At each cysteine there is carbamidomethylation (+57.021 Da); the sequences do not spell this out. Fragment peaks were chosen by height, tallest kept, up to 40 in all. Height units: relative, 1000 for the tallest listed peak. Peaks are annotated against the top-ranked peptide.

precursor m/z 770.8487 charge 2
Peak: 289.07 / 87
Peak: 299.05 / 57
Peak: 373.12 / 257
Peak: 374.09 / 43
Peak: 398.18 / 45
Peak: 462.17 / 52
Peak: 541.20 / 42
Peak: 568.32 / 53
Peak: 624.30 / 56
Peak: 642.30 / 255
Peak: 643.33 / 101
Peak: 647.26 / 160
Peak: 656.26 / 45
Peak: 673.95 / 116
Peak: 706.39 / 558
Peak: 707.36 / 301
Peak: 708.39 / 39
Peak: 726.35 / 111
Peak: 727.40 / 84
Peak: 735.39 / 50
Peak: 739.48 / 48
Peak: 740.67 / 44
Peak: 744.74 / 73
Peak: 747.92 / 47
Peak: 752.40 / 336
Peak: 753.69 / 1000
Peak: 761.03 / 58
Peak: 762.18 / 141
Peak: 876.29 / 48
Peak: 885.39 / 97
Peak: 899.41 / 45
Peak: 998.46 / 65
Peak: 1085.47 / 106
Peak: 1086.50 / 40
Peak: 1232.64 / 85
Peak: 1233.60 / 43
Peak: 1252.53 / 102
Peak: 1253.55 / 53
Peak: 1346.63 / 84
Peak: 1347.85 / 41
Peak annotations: 289.07 -> y2, 541.20 -> y4, 624.30 -> y5-H2O, 642.30 -> y5, 643.33 -> y5 M+1, 656.26 -> b6, 673.95 -> y11 2+, 752.40 -> b7-H2O, 762.18 -> precursor-H2O 2+, 885.39 -> y7, 899.41 -> b8, 998.46 -> y8, 1085.47 -> y9, 1086.50 -> y9 M+1, 1232.64 -> y10, 1233.60 -> y10 M+1, 1252.53 -> b11, 1253.55 -> b11 M+1, 1346.63 -> y11
Call: GHNFSLNETHDNR (almost certain, 99%)
Elemental formula: C63H93N23O23
Precursor error: +0.9 ppm
Intensity explained: 37%
From protein: Gamma-glutamyltranspeptidase/glutathione hydrolase (HNR31_001270, A0A7V9Z5W5)
Protein's organism: Thermaerobacillus caldiproteolyticus
Measured neutral mass: 1539.683 Da
Stretches of unproven order: G1-H2, N7-E8, H10-D11, N12-R13

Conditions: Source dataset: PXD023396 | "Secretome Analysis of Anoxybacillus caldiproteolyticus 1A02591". The biological source of the sample is Thermaerobacillus caldiproteolyticus. Secreted proteases of a thermophilic deep-sea hydrothermal vent bacterium were surveyed to understand its role in organic nitrogen degradation. The strain was grown in casein medium and the culture supernatant proteome was analysed in a single run. Conditions of this sample: strain: 1A02591; material: culture supernatant (secretome); medium: casein medium (0.3% casein, 0.2% yeast extract, artificial seawater, pH 7.5); time: 12 h growth at 55°C; extract: TCA/acetone precipitated proteins, trypsin digest; genome: JAEILW000000000. The proteins underwent trypsin digestion. Peptides were fragmented with CID and the spectra were recorded on LTQ Orbitrap Elite. Fragment tolerance: 0.5 m/z.